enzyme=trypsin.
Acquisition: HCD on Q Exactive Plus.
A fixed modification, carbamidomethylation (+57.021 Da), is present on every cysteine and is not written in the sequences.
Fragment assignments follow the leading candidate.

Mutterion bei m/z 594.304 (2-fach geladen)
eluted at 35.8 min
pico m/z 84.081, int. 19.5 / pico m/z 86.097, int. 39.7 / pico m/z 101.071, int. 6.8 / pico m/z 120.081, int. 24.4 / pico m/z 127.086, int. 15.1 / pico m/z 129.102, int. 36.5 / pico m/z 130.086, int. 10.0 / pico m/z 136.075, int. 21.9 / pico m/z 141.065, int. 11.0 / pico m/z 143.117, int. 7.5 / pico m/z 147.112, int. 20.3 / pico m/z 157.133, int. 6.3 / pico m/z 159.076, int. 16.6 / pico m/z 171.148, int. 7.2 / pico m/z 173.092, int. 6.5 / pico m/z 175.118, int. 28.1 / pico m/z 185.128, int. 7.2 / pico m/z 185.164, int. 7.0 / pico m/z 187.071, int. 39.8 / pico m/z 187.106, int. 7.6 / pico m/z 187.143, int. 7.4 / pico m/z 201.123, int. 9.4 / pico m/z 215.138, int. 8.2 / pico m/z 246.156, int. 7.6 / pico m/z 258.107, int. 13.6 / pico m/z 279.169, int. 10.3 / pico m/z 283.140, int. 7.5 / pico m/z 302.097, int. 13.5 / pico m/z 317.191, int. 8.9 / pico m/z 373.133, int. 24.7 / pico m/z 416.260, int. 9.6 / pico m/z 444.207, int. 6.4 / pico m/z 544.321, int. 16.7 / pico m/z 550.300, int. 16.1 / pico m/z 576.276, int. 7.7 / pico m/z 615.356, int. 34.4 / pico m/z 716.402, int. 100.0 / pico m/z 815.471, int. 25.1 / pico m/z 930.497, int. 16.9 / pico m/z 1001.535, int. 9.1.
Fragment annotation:
| m/z | ion |
|---|---|
| 101.071 | imm(Q) |
| 159.076 | a2 |
| 173.092 | int. TA |
| 175.118 | y1 |
| 187.071 | b2 |
| 201.123 | int. VT |
| 246.156 | y2 |
| 258.107 | b3 |
| 302.097 | int. DAD |
| 317.191 | y3 |
| 373.133 | b4 |
| 416.260 | y4 |
| 544.321 | y5 |
| 615.356 | y6 |
| 716.402 | y7 |
| 815.471 | y8 |
| 930.497 | y9 |
| 1001.535 | y10 |
ID: ADADVTAQVAAR
ID confidence: 99%
Modifications: none; Chemical formula: C48H82N16O19; Monoisotopic mass: 1186.5942 Da; Explained intensity: 56%; Bonds covered: 10 of 11; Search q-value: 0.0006; Precursor neutral mass: 1186.593 Da; Order taken from the database: A1-D2